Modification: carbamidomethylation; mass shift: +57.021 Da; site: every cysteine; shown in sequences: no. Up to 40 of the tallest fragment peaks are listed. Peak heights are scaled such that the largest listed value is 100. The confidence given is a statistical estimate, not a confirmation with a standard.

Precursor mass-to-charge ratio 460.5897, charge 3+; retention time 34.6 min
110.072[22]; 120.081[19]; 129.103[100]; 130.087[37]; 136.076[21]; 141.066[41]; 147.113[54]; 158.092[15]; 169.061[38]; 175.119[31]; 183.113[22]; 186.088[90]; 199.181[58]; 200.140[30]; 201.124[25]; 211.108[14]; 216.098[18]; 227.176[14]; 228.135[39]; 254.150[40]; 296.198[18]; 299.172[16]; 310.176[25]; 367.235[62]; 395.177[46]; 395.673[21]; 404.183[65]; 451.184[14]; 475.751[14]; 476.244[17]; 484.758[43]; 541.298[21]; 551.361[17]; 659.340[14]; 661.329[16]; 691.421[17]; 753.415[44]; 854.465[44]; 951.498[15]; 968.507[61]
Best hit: ANLINTSDKLYK
Match probability: 0.99
Mods: none; Molecular formula: C61H102N16O20; Precursor error: +1.2 ppm; Explained intensity: 62%; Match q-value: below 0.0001; Precursor neutral mass: 1378.747 Da
Fragment annotation:
147.113 → y(1)+
310.176 → y(2)+
551.361 → y(4)+
753.415 → y(6)+
854.465 → y(7)+
968.507 → y(8)+
484.758 → y(8)++
541.298 → y(9)++
186.088 → b(2)+
299.172 → b(3)+
129.103 → y(1)-H2O+
130.087 → y(1)-NH3+
475.751 → y(8)-H2O++
476.244 → y(8)-NH3++
169.061 → b(2)-NH3+
158.092 → a(2)+
199.181 → int(LI-CO)
200.140 → int(NL-CO)
216.098 → int(NT)
227.176 → int(LI)
228.135 → int(NL)
136.076 → imm Y

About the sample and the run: The sample derives from Mus musculus. Proteolysis was carried out with trypsin. Spectra were acquired by HCD fragmentation; the instrument was Q Exactive HF.